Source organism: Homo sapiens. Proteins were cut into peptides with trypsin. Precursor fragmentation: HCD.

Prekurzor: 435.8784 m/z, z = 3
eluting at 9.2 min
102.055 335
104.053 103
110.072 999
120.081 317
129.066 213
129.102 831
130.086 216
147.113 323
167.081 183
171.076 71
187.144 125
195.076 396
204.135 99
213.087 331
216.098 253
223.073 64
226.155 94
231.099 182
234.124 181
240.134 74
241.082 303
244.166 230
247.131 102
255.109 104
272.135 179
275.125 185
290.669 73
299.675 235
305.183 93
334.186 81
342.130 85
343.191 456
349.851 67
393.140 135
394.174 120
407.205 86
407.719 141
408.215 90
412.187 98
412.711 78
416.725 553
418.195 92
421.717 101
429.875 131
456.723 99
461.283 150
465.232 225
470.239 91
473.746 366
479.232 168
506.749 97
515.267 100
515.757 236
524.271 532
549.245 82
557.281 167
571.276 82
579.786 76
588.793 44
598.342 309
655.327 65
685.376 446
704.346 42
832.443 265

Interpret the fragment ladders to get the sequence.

Since the precursor at m/z 435.8784 has charge 3+, its neutral mass is 1304.613 Da.

y series (read from the C-terminus; start 19.018, water plus a proton):
y1 147.113: +128.095 = K
y2 204.135: +57.022 = G
y3 305.183: +101.048 = T
y4 461.283: +156.100 = R
y5 598.342: +137.059 = H
y6 685.376: +87.034 = S
y7 832.443: +147.067 = F
From the last y ion to the whole peptide (MH+): 473.18 = an open gap

Combined: [473.18]FSHRTGK. These steps give only the mass of each gap.

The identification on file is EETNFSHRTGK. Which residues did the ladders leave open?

473.18 = EETN (calculated 473.176)
Calculated mass 1304.611 Da; observed 1304.613 Da.

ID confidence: 0.99
Annotation: a1+ = 102.055 | H immonium = 110.072 | F immonium = 120.081 | y1-H2O+ = 129.102 | y1-NH3+ = 130.086 | y1+ = 147.113 | y2+ = 204.135 | int(TN) = 216.098 | a2+ = 231.099 | b2-H2O+ = 241.082 | y5-H2O++ = 290.669 | y5++ = 299.675 | y3+ = 305.183 | y6-H2O++ = 334.186 | b3-H2O+ = 342.130 | y6++ = 343.191 | y9+++ = 349.851 | y7-H2O++ = 407.719 | y7-NH3++ = 408.215 | y7++ = 416.725 | parent-H2O+++ = 429.875 | y4+ = 461.283 | y8-NH3++ = 465.232 | y8++ = 473.746 | y9-H2O++ = 515.267 | y9-NH3++ = 515.757 | y9++ = 524.271 | y10-H2O++ = 579.786 | y10++ = 588.793 | y5+ = 598.342 | y6+ = 685.376 | y7+ = 832.443